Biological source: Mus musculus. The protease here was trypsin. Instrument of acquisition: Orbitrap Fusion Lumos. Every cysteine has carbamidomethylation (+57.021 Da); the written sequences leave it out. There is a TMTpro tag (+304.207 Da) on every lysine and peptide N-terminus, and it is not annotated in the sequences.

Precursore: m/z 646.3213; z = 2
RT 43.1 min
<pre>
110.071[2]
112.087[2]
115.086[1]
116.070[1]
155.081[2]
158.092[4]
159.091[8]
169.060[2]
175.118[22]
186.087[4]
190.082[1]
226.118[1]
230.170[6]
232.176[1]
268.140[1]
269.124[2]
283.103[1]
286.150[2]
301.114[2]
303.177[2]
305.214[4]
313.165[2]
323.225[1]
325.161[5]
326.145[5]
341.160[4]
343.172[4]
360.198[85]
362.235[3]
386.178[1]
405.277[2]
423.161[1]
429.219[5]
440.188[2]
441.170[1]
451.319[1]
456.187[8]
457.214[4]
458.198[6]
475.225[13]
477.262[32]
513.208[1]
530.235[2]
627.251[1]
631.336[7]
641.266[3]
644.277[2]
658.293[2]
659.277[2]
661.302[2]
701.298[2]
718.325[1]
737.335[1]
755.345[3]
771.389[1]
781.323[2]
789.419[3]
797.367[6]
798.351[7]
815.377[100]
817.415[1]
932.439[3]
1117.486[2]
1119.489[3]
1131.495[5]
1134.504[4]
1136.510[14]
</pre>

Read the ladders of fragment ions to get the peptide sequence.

At charge 2+, a precursor m/z of 646.3213 gives a neutral mass of 1290.628 Da.

The y ions, taken from the C-terminus, build up from water plus a proton (19.018):
y1 175.118: +156.100 = R
y2 303.177: +128.059 = Q
y3 360.198: +57.021 = G
y4 475.225: +115.027 = maybe D
y5 661.302: +186.077 = W
y6 718.325: +57.023 = G
y7 815.377: +97.052 = P
From: last y ion; to: whole peptide (MH+); difference: 476.26 = possibly D + G, after taking off the terminal +304.21

The b-ion series, read from the N-terminus, with a start of 1.007 (one proton):
b1 362.235: +361.228 = G with the terminal +304.21
b2 477.262: +115.027 = D
b4 631.336: +154.074 = possibly G + P
b5 817.415: +186.079 = W
b6 932.439: +115.024 = maybe D
Spacing between the final b ion and MH+ minus water: 341.19 = an unresolved gap

Combined: GDPGW{115.024}GQR. These steps give only the mass of each gap.

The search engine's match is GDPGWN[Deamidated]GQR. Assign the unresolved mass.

Gap 115.024 -> N[Deamidated] (115.027)
Total: 1290.628 Da calculated, 1290.628 Da from the precursor.

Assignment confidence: 99%
Matched peaks: 815.377 (y7), 360.198 (y3), 477.262 (b2), 175.118 (y1), 475.225 (y4), 456.187 (int DPGW), 159.091 (imm(W)), 631.336 (b4), 798.351 (y7-NH3), 458.198 (y4-NH3), 457.214 (y4-H2O), 186.087 (int GQ), 343.172 (y3-NH3), 305.214 (intact tag), 341.160 (int PGW), 158.092 (y1-NH3), 789.419 (a5), 362.235 (b1), 641.266 (int PGWN[Deamidated]GQ), 932.439 (b6), 286.150 (y2-NH3), 661.302 (y5), 301.114 (int N[Deamidated]GQ), 303.177 (y2), 155.081 (int PG), 701.298 (y6-NH3), 644.277 (y5-NH3), 112.087 (imm(R-NH3)), 718.325 (y6), 817.415 (b5), 513.208 (int PGWN[Deamidated]G)